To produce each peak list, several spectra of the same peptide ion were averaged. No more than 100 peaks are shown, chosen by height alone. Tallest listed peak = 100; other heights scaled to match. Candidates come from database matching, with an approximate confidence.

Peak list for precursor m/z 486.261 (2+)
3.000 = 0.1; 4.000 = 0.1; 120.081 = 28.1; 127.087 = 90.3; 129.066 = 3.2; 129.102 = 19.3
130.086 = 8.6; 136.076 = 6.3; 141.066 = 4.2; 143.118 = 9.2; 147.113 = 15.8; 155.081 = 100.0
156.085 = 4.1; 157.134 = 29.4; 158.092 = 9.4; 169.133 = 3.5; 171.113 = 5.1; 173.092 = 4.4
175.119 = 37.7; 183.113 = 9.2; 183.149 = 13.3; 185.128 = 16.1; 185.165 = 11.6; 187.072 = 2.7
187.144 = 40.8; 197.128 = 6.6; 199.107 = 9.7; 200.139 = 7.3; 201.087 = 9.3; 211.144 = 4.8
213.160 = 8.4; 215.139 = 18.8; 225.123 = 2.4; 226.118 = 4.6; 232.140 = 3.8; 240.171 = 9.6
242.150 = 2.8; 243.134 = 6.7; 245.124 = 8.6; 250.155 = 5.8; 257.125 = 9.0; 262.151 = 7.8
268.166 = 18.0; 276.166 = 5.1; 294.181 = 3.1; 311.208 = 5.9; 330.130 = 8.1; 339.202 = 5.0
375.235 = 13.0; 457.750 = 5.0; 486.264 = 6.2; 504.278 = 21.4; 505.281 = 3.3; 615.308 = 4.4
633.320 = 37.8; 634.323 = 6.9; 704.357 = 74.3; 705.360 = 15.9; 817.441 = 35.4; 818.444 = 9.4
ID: GPLAEEISR
Estimated probability: 0.99
Mods: none
Protein: Citrate lyase alpha chain (citF, P75726)
Location: 126-134
Species: Escherichia coli
Matched peaks:
127.087	a2
155.081	b2
156.085	b2 M+1
157.134	LA-CO internal
158.092	y1-NH3
173.092	AE-CO internal
175.119	y1
183.149	PL-CO internal
185.128	LA internal
201.087	AE internal
211.144	PL internal
215.139	EI-CO internal
225.123	EI-H2O internal
240.171	a3
243.134	EI internal
245.124	y2-NH3
250.155	b3-H2O
262.151	y2
268.166	b3
311.208	a4
330.130	AEE internal
339.202	b4
375.235	y3
457.750	y8++
486.264	parent++
504.278	y4
505.281	y4 M+1
615.308	y5-H2O
633.320	y5
634.323	y5 M+1
704.357	y6
705.360	y6 M+1
817.441	y7
818.444	y7 M+1

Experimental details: Sample species: Escherichia coli. Fragmentation: HCD.